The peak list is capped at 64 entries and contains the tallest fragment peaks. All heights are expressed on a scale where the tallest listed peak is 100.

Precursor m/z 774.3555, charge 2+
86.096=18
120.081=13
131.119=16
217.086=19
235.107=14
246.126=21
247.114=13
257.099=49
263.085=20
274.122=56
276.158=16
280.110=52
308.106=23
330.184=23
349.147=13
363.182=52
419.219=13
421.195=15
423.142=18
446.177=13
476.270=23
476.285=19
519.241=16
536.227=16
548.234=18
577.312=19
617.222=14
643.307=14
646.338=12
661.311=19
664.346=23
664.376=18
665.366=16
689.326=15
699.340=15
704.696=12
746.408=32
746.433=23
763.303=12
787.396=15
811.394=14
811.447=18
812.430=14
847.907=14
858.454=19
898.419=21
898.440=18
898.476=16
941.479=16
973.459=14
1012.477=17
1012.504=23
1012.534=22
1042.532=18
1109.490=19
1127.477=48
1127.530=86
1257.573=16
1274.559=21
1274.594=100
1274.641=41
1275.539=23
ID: LC[Carbamidomethyl]FDNSFSTISEK, probability 99%
Mods: carbamidomethylation on C2
Elemental formula: C67H102N16O24S
Explained intensity: 38%
Bonds covered: 9 of 12
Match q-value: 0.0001
Source protein: Transmembrane emp24 domain-containing protein 1 (TMED1, Q13445)
Precursor neutral mass: 1546.696 Da
Order taken from the database: L1-C2, S6-F7, E12-K13
Ion assignments:
- imm(L/I), 86.096
- imm(F), 120.081
- a2, 246.126
- b2, 274.122
- y2, 276.158
- y3, 363.182
- b3, 421.195
- y4, 476.270
- b4, 536.227
- y5, 577.312
- y6-H2O, 646.338
- y6, 664.346
- y8, 898.440
- y9, 1012.504
- y10-H2O, 1109.490
- y10, 1127.530
- y11-NH3, 1257.573
- y11, 1274.594

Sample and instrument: The sample was taken from Homo sapiens. Protein cleavage by trypsin. Instrument for these spectra: TripleTOF 5600.